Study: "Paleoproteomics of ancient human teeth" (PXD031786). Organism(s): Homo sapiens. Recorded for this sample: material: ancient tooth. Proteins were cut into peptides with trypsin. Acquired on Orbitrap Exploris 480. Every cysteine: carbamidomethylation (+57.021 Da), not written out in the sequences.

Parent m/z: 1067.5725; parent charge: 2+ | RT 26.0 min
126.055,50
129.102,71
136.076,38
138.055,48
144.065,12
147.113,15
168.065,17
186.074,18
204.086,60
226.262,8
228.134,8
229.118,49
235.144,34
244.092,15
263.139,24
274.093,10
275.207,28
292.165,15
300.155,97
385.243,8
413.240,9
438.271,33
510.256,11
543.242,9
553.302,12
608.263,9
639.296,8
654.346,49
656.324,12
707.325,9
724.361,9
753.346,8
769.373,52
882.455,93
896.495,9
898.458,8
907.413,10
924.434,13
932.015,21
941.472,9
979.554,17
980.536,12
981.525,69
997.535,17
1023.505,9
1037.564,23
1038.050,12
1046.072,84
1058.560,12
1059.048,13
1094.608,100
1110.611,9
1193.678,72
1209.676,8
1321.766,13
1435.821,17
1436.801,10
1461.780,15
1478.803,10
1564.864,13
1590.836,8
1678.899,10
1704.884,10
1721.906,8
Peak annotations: -
Interpretation: none found